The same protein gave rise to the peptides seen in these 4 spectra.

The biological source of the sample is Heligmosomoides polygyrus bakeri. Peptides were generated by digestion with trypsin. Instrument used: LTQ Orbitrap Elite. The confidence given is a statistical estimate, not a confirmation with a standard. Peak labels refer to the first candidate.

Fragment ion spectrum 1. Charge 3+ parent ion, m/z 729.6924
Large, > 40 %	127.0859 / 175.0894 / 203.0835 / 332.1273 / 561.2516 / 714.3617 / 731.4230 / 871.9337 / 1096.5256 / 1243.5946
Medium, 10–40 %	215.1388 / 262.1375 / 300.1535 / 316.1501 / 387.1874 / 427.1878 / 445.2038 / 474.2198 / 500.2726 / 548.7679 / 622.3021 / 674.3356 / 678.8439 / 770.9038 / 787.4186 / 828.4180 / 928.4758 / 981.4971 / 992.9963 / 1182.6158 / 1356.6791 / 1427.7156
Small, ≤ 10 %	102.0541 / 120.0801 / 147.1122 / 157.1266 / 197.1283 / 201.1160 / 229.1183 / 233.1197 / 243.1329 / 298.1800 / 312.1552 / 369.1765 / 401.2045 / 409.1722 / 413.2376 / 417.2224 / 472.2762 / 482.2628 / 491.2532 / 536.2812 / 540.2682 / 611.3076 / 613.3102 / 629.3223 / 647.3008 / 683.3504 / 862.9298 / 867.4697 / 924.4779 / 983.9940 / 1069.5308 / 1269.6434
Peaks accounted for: 147.1122 -> y1, 262.1375 -> y2, 474.2198 -> y4, 561.2516 -> y5, 674.3356 -> y6, 787.4186 -> y7, 924.4779 -> y8, 981.4971 -> y9, 491.2532 -> y9++, 1096.5256 -> y10, 548.7679 -> y10++, 1243.5946 -> y11, 622.3021 -> y11++, 1356.6791 -> y12, 678.8439 -> y12++, 1427.7156 -> y13, 714.3617 -> y13++, 770.9038 -> y14++, 828.4180 -> y15++, 871.9337 -> y16++, 928.4758 -> y17++, 992.9963 -> y18++, 203.0835 -> b2, 332.1273 -> b3, 862.9298 -> y16-H2O++, 983.9940 -> y18-H2O++, 175.0894 -> a2, 215.1388 -> EL-CO internal, 229.1183 -> DL internal, 243.1329 -> EL internal, 300.1535 -> DLA internal, 316.1501 -> LSD internal, 387.1874 -> SDLA internal, 413.2376 -> DLAL internal, 102.0541 -> immonium E, 120.0801 -> immonium F
Likeliest peptide: AMELSDLALFN[Deamidated]GHLISPDDK
ID confidence: 0.99
Not ruled out: -

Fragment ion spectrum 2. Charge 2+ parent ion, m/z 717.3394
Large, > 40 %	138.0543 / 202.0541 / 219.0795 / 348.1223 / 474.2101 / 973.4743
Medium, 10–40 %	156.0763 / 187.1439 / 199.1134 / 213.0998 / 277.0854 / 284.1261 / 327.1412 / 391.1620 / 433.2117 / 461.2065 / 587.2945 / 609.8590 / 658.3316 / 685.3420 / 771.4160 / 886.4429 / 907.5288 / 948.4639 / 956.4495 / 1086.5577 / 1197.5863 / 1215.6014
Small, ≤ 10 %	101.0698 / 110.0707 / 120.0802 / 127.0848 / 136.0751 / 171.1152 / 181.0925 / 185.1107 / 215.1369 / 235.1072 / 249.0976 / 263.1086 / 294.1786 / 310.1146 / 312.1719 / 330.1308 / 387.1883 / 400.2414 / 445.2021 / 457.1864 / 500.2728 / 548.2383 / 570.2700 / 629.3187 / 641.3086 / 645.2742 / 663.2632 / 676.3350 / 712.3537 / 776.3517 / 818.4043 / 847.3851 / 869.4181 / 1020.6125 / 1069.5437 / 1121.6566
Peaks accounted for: 156.0763 -> y1, 213.0998 -> y2, 327.1412 -> y3, 474.2101 -> y4, 587.2945 -> y5, 658.3316 -> y6, 771.4160 -> y7, 886.4429 -> y8, 973.4743 -> y9, 1086.5577 -> y10, 1215.6014 -> y11, 219.0795 -> b2, 348.1223 -> b3, 461.2065 -> b4, 548.2383 -> b5, 663.2632 -> b6, 776.3517 -> b7, 847.3851 -> b8, 310.1146 -> y3-NH3, 457.1864 -> y4-NH3, 570.2700 -> y5-NH3, 641.3086 -> y6-NH3, 869.4181 -> y8-NH3, 956.4495 -> y9-NH3, 1197.5863 -> y11-H2O, 284.1261 -> b3-CH4SO, 712.3537 -> b7-CH4SO, 433.2117 -> a4, 685.3420 -> parent-CH4SO++, 277.0854 -> M[Oxidation]E internal, 387.1883 -> SDLA internal, 110.0707 -> immonium H, 120.0802 -> immonium F
Likeliest peptide: AM[Oxidation]ELSDLALFNGH
ID confidence: 0.99
Not ruled out: -

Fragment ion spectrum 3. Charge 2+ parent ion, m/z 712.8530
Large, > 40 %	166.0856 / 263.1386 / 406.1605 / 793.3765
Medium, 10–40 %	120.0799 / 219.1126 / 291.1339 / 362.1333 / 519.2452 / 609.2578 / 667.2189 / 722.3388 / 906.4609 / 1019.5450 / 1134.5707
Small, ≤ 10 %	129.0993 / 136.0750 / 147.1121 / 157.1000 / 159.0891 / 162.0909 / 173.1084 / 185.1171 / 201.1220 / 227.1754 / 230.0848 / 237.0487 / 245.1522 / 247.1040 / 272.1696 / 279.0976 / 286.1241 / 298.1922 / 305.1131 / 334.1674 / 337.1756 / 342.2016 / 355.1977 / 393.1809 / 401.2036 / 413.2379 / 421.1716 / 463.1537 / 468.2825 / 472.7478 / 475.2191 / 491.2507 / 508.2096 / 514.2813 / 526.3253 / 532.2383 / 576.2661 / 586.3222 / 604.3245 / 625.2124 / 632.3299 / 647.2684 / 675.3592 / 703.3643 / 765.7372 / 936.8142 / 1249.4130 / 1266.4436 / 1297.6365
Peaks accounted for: 147.1121 -> y1, 393.1809 -> y3, 508.2096 -> y4, 609.2578 -> y5, 722.3388 -> y6, 793.3765 -> y7, 906.4609 -> y8, 1019.5450 -> y9, 1134.5707 -> y10, 1297.6365 -> y11, 291.1339 -> b2, 406.1605 -> b3, 519.2452 -> b4, 632.3299 -> b5, 703.3643 -> b6, 263.1386 -> a2, 491.2507 -> a4, 227.1754 -> LI internal, 279.0976 -> YD internal, 342.2016 -> DLI internal, 401.2036 -> AITD internal, 413.2379 -> DLIA internal, 136.0750 -> immonium Y
Likeliest peptide: [Delta:H(2)C(2)]-TYDLIAITDMDK
ID confidence: 0.90
Not ruled out: -

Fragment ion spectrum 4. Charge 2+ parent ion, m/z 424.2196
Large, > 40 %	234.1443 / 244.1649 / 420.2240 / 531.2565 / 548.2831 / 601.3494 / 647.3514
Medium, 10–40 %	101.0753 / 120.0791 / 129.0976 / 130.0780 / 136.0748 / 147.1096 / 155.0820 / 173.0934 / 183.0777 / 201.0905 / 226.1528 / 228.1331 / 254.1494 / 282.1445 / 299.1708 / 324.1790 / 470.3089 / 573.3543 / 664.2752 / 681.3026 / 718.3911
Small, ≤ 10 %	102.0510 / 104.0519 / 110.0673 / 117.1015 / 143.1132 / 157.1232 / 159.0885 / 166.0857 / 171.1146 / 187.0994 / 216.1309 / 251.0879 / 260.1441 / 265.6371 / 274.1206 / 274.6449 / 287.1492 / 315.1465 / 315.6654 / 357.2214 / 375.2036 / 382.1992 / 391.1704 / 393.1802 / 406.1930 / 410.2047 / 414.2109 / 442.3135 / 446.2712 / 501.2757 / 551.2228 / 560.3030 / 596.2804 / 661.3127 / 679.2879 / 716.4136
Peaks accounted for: 234.1443 -> y2, 420.2240 -> y3, 548.2831 -> y4, 274.6449 -> y4++, 647.3514 -> y5, 324.1790 -> y5++, 718.3911 -> y6, 531.2565 -> y4-NH3, 265.6371 -> y4-H2O++, 315.6654 -> y5-NH3++, 183.0777 -> b2-H2O, 282.1445 -> b3-H2O, 410.2047 -> b4-H2O, 596.2804 -> b5-H2O, 173.0934 -> a2, 171.1146 -> AV internal, 228.1331 -> VQ internal, 274.1206 -> WS internal, 287.1492 -> QW-CO internal, 299.1708 -> AVQ internal, 315.1465 -> QW internal, 414.2109 -> VQW internal
Likeliest peptide: EAVQWSK
ID confidence: 0.99
Not ruled out: -

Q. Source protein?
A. Apyrase-3 (apy-3, G4WZX9).

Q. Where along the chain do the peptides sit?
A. TYDLIAITDMDK (40-51), AMELSDLALFNGH (102-114), AMELSDLALFNGHLISPDDK (102-121), EAVQWSK (222-228).

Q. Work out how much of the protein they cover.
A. Sequence coverage: 39/343 residues, 11%.